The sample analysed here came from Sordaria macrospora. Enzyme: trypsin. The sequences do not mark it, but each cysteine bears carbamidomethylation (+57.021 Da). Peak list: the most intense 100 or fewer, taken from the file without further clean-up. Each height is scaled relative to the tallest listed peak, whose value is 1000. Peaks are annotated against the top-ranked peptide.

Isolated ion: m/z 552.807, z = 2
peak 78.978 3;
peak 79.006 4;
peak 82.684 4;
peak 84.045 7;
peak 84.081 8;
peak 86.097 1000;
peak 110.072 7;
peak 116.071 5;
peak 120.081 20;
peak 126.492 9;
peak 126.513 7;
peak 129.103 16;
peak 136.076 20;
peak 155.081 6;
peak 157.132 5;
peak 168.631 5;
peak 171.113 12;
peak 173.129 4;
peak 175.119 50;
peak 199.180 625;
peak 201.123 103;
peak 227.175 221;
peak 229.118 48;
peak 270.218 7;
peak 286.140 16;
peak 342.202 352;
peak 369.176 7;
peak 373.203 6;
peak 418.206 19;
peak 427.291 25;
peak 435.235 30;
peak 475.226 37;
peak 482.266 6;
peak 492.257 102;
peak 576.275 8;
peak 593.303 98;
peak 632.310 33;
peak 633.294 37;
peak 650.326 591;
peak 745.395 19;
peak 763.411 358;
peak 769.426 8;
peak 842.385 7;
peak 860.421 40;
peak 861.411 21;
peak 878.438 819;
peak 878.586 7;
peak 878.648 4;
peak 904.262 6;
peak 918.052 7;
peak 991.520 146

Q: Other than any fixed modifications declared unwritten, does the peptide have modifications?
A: No, none.

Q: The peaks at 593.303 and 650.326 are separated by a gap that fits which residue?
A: The match is glycine (G): gap 57.023, residue mass 57.021.

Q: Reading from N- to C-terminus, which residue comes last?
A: Arginine [R].

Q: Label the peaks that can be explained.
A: 86.097 L/I immonium, 136.076 Y immonium, 155.081 internal GP, 171.113 internal IG, 175.119 y1, 199.180 a2, 201.123 internal LD-CO, 227.175 b2, 229.118 internal LD, 286.140 internal DIG, 342.202 b3, 373.203 y7-H2O^2+, 418.206 y3-NH3, 435.235 y3, 475.226 y4-NH3, 492.257 y4, 576.275 y5-NH3, 593.303 y5, 632.310 y6-H2O, 633.294 y6-NH3, 650.326 y6, 745.395 y7-H2O, 763.411 y7, 860.421 y8-H2O, 861.411 y8-NH3, 878.438 y8, 991.520 y9

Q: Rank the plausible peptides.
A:
- ILDIGTGPYR - 99%

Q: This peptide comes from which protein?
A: cyclin-dependent kinase (SMACR_08955, A0A8S8ZAL3), residues 251 to 260.